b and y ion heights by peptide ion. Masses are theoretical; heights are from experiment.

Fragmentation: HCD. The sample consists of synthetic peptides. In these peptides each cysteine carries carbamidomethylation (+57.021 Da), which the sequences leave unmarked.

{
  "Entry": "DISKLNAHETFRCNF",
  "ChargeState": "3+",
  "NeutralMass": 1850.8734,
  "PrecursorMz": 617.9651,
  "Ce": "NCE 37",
  "mz": [166.086, 229.118, 316.150, 440.238, 504.759, 555.743, 557.329, 591.261, 596.261, 648.283, 671.372, 704.825, 742.409, 743.329, 768.872, 812.388, 844.377, 973.420, 1110.479, 1181.516, 1295.559],
  "rel_int": [46, 38, 9, 6, 9, 38, 5, 9, 19, 17, 5, 49, 18, 24, 20, 85, 85, 100, 41, 17, 20],
  "ion": ["y1", "b2", "b3", "b8^2", "b9^2", "y8^2", "b5", "y9^2", "y4", "y10^2", "b6", "y11^2", "b7", "y5", "y12^2", "y13^2", "y6", "y7", "y8", "y9", "y10"]
}

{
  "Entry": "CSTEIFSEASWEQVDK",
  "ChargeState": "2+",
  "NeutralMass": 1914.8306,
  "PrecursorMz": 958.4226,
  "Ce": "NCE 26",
  "mz": [147.113, 248.070, 262.140, 349.118, 361.208, 478.160, 489.267, 591.244, 618.309, 738.313, 804.389, 891.421, 962.458, 1091.500, 1178.532, 1325.601, 1438.685],
  "rel_int": [5, 22, 20, 12, 8, 58, 11, 35, 24, 10, 12, 41, 40, 22, 72, 100, 20],
  "ion": ["y1", "b2", "y2", "b3", "y3", "b4", "y4", "b5", "y5", "b6", "y6", "y7", "y8", "y9", "y10", "y11", "y12"]
}

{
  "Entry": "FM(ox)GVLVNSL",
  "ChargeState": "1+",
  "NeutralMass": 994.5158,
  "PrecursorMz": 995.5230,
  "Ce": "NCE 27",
  "mz": [219.134, 295.111, 333.177, 352.133, 432.245, 451.201, 545.329, 564.285, 644.398, 663.353, 701.419, 777.396, 848.455, 864.428],
  "rel_int": [2, 34, 18, 34, 9, 100, 25, 91, 2, 69, 8, 21, 2, 13],
  "ion": ["y2", "b2", "y3", "b3", "y4", "b4", "y5", "b5", "y6", "b6", "y7", "b7", "y8", "b8"]
}